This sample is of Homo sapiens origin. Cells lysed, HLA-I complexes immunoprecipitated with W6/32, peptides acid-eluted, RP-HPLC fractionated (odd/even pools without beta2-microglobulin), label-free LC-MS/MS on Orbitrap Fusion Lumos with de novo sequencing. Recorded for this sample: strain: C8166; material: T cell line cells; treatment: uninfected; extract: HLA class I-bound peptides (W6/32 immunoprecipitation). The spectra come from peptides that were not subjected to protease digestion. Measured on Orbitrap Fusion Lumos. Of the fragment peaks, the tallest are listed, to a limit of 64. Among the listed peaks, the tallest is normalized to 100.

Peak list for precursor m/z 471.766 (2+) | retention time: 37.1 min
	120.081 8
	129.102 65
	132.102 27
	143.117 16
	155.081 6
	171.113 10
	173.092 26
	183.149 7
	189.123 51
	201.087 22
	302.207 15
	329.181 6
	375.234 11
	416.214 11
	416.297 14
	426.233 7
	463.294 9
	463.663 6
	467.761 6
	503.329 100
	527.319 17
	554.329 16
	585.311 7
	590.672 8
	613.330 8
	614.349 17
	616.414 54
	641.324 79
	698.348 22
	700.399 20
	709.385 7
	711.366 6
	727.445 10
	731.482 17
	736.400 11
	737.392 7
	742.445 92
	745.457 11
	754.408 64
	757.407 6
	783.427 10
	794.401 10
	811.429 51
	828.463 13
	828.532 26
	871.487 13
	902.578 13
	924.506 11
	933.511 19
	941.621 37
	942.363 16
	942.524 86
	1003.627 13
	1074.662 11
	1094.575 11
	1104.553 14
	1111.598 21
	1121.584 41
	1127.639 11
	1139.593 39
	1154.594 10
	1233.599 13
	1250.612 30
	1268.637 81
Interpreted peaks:
132.102  y1+
189.123  y2+
302.207  y3+
527.319  y5+
614.349  y6+
742.445  y7+
871.487  y8+
201.087  b2+
329.181  b3+
416.214  b4+
641.324  b6+
754.408  b7+
811.429  b8+
171.113  y2-H2O+
736.400  b7-H2O+
794.401  b8-NH3+
173.092  a2+
613.330  a6+
942.524  prec+
426.233  int SPQL
Candidates, best first:
#1 AEKSPQLGL: 99%
Mods: none | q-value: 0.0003 | Species: Homo sapiens | Precursor neutral mass: 941.517 Da | Residues the ladder does not order: P5-Q6